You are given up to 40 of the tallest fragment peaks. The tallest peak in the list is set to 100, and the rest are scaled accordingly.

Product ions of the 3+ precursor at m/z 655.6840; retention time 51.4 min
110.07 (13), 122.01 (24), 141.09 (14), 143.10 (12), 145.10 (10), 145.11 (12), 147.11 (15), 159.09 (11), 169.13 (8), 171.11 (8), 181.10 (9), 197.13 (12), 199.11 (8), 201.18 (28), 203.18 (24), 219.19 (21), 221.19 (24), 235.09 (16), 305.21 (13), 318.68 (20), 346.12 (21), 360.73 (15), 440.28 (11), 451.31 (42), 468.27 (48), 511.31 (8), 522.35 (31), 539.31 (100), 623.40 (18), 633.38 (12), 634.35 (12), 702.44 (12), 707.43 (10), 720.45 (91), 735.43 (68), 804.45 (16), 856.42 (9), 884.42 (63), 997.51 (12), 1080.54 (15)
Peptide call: (itraq8)-YAPVC(mmts)ITM(ox)PTAK(itraq8)
Estimated confidence: 99%
Precursor mass error: -4.7 ppm
Explained intensity: 69%
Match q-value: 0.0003
Precursor neutral mass: 1964.030 Da
Fragment ions: {"internal PV-CO": 169.13, "internal PT-CO": 171.11, "internal PT-H2O": 181.10, "internal PV": 197.13, "internal PT": 199.11, "internal PVC(mmts)": 346.12, "y4 2+": 360.73, "a1": 440.28, "y1": 451.31, "b1": 468.27, "a2": 511.31, "y2": 522.35, "b2": 539.31, "y3": 623.40, "p-CH4SO 3+": 634.35, "y4-H2O": 702.44, "a4": 707.43, "y4": 720.45, "b4": 735.43, "a5": 856.42, "b5": 884.42, "b6": 997.51, "b7-H2O": 1080.54}

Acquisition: The sample is from Triticum aestivum. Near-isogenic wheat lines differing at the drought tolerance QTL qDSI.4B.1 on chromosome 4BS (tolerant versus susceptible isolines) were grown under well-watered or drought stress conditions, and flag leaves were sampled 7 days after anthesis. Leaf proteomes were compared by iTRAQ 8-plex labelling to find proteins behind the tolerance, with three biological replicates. Experimental condition: strain: near-isogenic line pair qDSI.4B.1-8; material: flag leaf; time: 7 days after anthesis; fraction: 8. Proteins were digested with trypsin. Spectra were acquired on Q Exactive HF.